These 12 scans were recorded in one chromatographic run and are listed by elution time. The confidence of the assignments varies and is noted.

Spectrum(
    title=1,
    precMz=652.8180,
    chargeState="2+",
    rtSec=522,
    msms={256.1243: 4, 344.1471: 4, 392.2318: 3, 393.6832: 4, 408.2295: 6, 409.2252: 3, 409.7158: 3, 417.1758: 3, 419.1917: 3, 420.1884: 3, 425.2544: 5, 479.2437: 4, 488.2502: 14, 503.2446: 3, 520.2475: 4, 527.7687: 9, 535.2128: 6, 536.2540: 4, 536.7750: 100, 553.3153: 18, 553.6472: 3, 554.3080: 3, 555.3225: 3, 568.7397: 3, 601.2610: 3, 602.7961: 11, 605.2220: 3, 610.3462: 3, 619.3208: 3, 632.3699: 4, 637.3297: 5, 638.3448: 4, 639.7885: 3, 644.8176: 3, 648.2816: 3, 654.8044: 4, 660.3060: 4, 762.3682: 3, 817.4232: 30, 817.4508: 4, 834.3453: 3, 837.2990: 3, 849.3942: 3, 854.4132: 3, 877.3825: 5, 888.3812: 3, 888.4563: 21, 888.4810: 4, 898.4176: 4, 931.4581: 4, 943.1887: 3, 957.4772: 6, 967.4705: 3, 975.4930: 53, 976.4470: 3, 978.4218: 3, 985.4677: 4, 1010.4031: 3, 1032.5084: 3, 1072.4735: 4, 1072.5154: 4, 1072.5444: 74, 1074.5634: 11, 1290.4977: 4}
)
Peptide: TMPSAYTQHLR, probability 0.99
Mass error: -9.8 ppm | Precursor neutral mass: 1303.621 Da
Assigned peaks:
425.25 → y3
553.32 → y4
817.42 → y6
888.46 → y7
975.49 → y8
488.25 → y8^2
1072.54 → y9
536.78 → y9^2
417.18 → b4
408.23 → y3-NH3
637.33 → y5-NH3
957.48 → y8-H2O
479.24 → y8-H2O^2
527.77 → y9-H2O^2
256.12 → internal-PSA
419.19 → internal-PSAY

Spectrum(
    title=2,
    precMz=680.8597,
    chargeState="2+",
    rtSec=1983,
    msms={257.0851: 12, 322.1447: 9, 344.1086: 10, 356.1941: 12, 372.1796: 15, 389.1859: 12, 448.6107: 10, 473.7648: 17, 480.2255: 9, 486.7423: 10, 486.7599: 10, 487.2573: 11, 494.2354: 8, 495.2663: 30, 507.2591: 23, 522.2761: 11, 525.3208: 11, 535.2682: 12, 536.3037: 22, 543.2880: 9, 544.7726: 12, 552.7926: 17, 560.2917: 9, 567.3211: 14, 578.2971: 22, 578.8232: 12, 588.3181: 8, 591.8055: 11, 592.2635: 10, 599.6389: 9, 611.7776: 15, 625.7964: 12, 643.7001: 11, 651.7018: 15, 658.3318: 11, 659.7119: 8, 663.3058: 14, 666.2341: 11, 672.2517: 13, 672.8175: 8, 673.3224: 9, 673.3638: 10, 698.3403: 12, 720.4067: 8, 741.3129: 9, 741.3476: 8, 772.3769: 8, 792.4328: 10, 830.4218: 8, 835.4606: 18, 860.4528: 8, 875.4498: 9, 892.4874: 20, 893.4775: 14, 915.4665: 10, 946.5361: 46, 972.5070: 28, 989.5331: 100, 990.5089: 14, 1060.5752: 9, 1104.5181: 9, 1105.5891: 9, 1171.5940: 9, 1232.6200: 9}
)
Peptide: GSLNPGK[+43.0058]QLFEK, probability 0.40
Precursor neutral mass: 1359.705 Da
Assigned peaks:
536.30 → y4
835.46 → y6
892.49 → y7
989.53 → y8
495.27 → y8^2
372.18 → b4
543.29 → b10^2
875.45 → y7-NH3
972.51 → y8-NH3
486.76 → y8-NH3^2
567.32 → internal-PGK[+43.0058]QL
487.26 → y8-NH3^2 iso1

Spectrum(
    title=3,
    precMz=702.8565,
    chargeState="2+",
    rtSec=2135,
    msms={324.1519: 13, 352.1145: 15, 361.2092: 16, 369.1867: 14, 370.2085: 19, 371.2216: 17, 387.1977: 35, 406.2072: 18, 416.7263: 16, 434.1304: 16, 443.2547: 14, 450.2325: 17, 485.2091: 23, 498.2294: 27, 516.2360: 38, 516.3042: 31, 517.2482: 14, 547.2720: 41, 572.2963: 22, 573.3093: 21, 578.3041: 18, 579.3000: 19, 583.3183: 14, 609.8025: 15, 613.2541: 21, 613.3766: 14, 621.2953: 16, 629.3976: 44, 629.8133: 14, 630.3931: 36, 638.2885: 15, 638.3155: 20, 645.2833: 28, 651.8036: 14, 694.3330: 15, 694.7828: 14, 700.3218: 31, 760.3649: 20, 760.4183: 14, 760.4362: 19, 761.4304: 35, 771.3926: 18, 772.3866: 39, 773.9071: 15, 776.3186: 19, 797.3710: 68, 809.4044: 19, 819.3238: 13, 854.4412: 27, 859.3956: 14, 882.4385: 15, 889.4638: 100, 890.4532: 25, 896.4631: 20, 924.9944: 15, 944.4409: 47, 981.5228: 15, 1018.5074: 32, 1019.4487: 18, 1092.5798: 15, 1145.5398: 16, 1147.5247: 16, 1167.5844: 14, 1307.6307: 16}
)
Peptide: [-18.0106]-EKFEEMIQQIK, probability 0.65
Precursor neutral mass: 1403.698 Da
Assigned peaks:
516.30 → y4
629.40 → y5
760.44 → y6
889.46 → y7
1018.51 → y8
387.20 → b3
516.24 → b4
645.28 → b5
776.32 → b6
1145.54 → b9
629.81 → b10^2
371.22 → y3-NH3
369.19 → b3-H2O
498.23 → b4-H2O
621.30 → b10-NH3^2
694.33 → precursor-NH3^2

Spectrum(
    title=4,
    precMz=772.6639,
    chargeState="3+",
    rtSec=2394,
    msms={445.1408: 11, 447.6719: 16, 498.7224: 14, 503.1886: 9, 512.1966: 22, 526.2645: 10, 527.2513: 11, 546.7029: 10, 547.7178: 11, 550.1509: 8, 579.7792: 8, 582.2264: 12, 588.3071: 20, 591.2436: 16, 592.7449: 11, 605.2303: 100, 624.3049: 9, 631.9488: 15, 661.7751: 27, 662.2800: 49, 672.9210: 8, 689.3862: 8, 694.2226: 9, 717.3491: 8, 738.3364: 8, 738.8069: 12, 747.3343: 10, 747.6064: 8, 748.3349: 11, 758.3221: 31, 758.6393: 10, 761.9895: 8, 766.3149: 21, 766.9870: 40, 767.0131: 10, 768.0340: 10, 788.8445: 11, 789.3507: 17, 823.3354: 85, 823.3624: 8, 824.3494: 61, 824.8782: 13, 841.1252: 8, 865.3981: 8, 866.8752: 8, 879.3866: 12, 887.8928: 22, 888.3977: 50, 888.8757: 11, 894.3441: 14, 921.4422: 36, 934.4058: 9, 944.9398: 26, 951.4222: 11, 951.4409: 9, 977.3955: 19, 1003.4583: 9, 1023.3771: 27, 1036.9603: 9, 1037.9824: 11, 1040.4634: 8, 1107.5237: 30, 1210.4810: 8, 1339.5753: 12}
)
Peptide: HC[+57.0215]SGHDLSEWLK[+43.0058]GC[+57.0215]DMNVK, probability 0.40
Precursor neutral mass: 2314.970 Da
Assigned peaks:
766.31 → y6
823.34 → y7
1107.52 → y9
694.22 → b6
894.34 → b8
447.67 → b8^2
1023.38 → b9
512.20 → b9^2
605.23 → b10^2
661.78 → b11^2
747.33 → b12^2
977.40 → y8-NH3
503.19 → b9-H2O^2
738.34 → b12-H2O^2
738.81 → b12-NH3^2
766.99 → precursor-NH3^3

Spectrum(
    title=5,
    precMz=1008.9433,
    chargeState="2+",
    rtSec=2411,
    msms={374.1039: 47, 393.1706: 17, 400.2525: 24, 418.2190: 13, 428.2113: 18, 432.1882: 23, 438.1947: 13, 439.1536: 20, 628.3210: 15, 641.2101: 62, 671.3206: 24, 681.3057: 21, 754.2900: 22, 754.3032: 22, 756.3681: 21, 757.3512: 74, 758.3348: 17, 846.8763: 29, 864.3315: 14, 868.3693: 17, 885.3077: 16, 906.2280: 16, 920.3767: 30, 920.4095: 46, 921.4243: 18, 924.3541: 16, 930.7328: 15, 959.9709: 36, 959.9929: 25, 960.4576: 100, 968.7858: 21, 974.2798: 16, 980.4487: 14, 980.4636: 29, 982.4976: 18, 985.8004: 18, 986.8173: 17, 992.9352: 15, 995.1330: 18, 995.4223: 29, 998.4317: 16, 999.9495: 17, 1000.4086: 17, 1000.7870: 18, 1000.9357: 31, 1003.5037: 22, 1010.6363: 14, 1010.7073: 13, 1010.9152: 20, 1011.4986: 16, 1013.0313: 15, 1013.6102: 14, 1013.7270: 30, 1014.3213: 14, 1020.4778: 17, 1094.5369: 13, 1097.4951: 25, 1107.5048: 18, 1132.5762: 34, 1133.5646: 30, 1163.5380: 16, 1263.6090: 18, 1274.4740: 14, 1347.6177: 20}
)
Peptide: KTS[+79.9663]EDIMLVYPAGDQNR, probability 0.45; KT[+79.9663]SEDIMLVYPAGDQNR, probability 0.20
Precursor neutral mass: 2015.872 Da
Assigned peaks (best match):
757.35 → y7
920.41 → y8
1132.58 → y10
1263.61 → y11
641.21 → b5
754.30 → b6
998.43 → b8
1097.50 → b9
428.21 → b4-H3PO4
959.97 → precursor-H3PO4^2
999.95 → precursor-H2O^2

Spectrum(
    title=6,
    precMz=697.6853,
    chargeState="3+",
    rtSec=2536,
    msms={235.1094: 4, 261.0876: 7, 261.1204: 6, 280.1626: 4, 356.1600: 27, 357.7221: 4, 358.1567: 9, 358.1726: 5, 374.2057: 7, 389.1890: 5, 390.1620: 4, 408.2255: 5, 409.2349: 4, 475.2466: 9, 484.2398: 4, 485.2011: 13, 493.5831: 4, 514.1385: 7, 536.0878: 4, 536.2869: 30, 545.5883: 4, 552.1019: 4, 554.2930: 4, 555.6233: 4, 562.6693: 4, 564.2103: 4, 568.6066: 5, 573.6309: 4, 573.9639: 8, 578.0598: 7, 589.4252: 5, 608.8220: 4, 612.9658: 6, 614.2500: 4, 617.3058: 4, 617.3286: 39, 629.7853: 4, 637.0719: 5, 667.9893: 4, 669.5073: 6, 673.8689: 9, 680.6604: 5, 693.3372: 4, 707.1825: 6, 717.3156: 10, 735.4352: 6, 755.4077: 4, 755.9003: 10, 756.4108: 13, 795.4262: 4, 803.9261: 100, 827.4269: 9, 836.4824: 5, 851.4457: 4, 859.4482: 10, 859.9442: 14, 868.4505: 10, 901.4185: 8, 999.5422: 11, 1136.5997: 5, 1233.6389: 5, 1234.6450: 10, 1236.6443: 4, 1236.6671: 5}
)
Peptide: [-18.0106]-ELMEPYIPHYTSLKPYK, probability 0.70
Precursor neutral mass: 2090.034 Da
Assigned peaks:
735.44 → y6
836.48 → y7
999.54 → y8
1136.60 → y9
1233.64 → y10
617.33 → y10^2
673.87 → y11^2
755.41 → y12^2
803.93 → y13^2
868.45 → y14^2
356.16 → b3
485.20 → b4
608.82 → y10-NH3^2
859.45 → y14-H2O^2
859.94 → y14-NH3^2
261.09 → internal-ME
261.12 → internal-PY
374.21 → internal-PYI
390.16 → internal-EPY

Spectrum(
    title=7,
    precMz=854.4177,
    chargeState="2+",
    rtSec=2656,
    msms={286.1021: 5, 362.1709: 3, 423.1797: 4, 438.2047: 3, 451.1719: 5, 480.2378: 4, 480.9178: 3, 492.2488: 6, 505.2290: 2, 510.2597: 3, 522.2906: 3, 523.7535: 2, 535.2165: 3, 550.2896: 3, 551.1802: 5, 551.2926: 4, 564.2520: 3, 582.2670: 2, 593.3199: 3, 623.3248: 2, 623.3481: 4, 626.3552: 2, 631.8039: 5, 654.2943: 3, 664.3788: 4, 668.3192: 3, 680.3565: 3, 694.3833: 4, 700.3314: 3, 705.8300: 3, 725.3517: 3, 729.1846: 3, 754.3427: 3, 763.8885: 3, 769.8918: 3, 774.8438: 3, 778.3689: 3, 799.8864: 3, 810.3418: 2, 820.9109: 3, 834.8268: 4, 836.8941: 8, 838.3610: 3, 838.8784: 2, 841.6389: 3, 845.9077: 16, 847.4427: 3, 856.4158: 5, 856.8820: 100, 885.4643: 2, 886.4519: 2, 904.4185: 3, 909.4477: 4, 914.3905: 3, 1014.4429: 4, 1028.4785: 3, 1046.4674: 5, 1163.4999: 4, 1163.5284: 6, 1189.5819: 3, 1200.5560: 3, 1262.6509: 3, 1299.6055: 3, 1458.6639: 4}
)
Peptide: LHGTTLASDFN[+0.9840]DFIR, probability 0.40
Precursor neutral mass: 1706.821 Da
Assigned peaks:
550.29 → y4
1014.44 → y8
1299.61 → y11
510.26 → b5
623.35 → b6
694.38 → b7
492.25 → b5-H2O
845.91 → precursor-NH3^2

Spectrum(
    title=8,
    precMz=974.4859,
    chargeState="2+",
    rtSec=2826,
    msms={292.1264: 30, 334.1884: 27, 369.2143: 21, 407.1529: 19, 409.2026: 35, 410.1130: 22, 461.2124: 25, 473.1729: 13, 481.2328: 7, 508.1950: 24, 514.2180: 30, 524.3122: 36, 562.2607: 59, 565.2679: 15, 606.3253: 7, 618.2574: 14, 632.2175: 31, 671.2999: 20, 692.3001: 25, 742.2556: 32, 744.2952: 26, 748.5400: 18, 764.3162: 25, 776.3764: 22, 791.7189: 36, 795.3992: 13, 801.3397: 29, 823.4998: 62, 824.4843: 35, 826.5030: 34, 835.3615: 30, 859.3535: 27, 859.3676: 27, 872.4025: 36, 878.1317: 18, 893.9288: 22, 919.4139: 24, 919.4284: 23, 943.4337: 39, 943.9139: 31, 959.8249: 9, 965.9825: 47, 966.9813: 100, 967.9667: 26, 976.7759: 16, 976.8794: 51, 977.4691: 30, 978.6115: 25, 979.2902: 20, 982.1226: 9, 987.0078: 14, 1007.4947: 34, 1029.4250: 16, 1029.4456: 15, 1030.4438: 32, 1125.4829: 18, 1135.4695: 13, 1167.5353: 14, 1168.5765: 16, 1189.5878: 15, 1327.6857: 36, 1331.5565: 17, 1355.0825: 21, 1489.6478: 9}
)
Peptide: QYDTLC[+57.0215]ESKPLAQGPLK, probability 0.40
Precursor neutral mass: 1946.957 Da
Assigned peaks:
823.50 → y8
1327.69 → y12
292.13 → b2
407.15 → b3
508.20 → b4
1125.48 → b9
965.98 → precursor-NH3^2

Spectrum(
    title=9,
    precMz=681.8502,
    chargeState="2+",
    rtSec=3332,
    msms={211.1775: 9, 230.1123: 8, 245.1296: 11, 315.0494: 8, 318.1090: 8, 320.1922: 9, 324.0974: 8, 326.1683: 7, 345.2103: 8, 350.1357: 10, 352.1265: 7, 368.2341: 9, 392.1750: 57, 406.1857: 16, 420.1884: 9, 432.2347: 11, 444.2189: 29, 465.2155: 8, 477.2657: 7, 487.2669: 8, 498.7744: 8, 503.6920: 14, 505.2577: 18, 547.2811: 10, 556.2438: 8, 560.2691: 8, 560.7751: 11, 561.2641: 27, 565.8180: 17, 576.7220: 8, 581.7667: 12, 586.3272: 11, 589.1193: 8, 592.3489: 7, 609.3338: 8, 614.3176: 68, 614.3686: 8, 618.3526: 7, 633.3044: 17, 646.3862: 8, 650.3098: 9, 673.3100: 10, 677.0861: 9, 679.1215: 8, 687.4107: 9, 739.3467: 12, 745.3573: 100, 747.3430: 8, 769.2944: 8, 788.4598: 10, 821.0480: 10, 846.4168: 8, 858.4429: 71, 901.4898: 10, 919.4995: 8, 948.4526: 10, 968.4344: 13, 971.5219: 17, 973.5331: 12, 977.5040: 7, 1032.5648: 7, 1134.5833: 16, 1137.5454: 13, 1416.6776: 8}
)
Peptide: VEYLLMGIPGDR, probability 0.99
Mass error: -11.3 ppm | Precursor neutral mass: 1361.686 Da
Assigned peaks:
444.22 → y4
614.32 → y6
745.36 → y7
858.44 → y8
971.52 → y9
1134.58 → y10
392.18 → b3
505.26 → b4
618.35 → b5
919.50 → b8
477.27 → y9-H2O^2
901.49 → b8-H2O
245.13 → internal-LM

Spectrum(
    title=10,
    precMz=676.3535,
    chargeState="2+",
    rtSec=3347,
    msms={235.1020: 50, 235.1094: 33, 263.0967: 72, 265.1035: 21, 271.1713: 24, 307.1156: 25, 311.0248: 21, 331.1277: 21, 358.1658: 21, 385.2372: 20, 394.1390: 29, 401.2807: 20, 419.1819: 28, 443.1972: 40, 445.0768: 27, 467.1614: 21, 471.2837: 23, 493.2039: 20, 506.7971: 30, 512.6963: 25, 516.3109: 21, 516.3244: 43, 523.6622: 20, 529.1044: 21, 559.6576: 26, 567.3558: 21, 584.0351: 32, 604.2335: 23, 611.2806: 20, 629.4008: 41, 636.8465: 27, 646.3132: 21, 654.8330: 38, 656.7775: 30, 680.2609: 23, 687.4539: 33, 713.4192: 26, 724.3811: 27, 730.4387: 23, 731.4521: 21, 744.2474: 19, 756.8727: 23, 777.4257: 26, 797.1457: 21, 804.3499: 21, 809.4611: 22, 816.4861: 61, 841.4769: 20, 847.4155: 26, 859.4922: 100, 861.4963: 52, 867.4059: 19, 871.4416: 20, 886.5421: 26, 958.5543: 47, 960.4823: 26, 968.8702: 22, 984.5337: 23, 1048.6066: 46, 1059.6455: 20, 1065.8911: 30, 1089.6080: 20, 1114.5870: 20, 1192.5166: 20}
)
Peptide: DFMVETIK[+43.0058]LGR, probability 0.90
Mass error: -3.0 ppm | Precursor neutral mass: 1350.692 Da
Assigned peaks:
516.32 → y4
629.40 → y5
730.44 → y6
859.49 → y7
958.55 → y8
1089.61 → y9
263.10 → b2
394.14 → b3
493.20 → b4
713.42 → y6-NH3
841.48 → y7-H2O
604.23 → b5-H2O
235.11 → a2

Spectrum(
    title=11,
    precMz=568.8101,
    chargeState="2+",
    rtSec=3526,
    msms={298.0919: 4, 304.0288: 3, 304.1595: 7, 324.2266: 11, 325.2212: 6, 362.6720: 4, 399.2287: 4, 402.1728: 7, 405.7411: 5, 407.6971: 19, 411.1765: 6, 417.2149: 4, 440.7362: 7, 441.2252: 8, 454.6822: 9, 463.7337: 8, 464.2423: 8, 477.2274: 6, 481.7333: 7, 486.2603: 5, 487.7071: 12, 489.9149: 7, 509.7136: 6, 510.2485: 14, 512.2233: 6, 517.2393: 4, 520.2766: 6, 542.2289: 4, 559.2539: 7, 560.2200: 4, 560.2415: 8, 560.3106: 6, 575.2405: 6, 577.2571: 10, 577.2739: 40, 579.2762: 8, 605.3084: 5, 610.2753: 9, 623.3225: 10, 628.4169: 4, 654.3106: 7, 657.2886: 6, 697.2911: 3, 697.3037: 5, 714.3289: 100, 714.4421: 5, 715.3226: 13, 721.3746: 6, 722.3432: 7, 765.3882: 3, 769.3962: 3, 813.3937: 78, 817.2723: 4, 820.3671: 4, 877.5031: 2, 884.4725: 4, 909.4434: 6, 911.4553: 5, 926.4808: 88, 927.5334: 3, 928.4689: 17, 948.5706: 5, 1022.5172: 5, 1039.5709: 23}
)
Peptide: PILVHC[+57.0215]LER, probability 0.99
Mass error: -10.2 ppm | Precursor neutral mass: 1135.606 Da
Assigned peaks:
304.16 → y2
577.27 → y4
714.33 → y5
813.39 → y6
926.48 → y7
1039.57 → y8
324.23 → b3
399.23 → y3-H2O
559.25 → y4-H2O
560.24 → y4-NH3
697.30 → y5-NH3
909.44 → y7-NH3
411.18 → internal-HC[+57.0215]L
510.25 → internal-LVHC[+57.0215]

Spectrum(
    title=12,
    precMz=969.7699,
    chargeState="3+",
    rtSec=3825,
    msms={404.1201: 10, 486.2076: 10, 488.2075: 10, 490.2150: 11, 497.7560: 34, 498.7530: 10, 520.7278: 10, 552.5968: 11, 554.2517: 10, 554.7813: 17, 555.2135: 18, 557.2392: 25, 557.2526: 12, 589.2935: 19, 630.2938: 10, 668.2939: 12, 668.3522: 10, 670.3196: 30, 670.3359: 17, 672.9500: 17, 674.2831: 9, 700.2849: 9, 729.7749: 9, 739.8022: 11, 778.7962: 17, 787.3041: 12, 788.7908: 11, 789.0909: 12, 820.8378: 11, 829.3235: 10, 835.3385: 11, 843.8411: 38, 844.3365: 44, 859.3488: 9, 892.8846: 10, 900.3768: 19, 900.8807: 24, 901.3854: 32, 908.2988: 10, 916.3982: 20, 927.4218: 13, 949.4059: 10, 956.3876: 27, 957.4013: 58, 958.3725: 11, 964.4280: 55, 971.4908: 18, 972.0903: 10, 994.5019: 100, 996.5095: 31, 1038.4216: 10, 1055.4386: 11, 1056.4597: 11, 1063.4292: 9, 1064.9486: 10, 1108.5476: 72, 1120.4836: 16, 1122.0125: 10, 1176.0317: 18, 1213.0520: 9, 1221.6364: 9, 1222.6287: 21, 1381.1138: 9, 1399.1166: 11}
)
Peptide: SHSENLC[+57.0215]QVDC[+57.0215]QDLLNPNLLAGIHC[+57.0215], probability 0.90
Mass error: -7.9 ppm | Precursor neutral mass: 2906.288 Da
Assigned peaks:
486.21 → y4
557.25 → y5
670.34 → y6
994.50 → y9
497.76 → y9^2
1108.55 → y10
554.78 → y10^2
1221.64 → y11
555.21 → b5
668.29 → b6
956.39 → b8
1055.44 → b9
729.77 → b12^2
787.30 → b13^2
843.84 → b14^2
900.38 → b15^2
957.40 → b16^2
1176.03 → b20^2
1038.42 → b9-NH3
778.80 → b13-NH3^2
835.34 → b14-NH3^2
404.12 → internal-DC[+57.0215]Q
844.34 → b14^2 iso1
900.88 → b15^2 iso1
901.39 → b15^2 iso2

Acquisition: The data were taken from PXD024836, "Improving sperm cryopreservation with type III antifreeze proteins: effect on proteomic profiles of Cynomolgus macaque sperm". Washed sperm were sonicated in lysis buffer, and protein was quantified by BCA and digested with trypsin. Peptides were separated on a 25 cm C18 column with a nanoElute UHPLC and analysed label-free on a timsTOF Pro in PASEF mode. Recorded for this sample: organism: Macaca fascicularis; material: sperm. The protease used was trypsin. Instrument of acquisition: timsTOF Pro.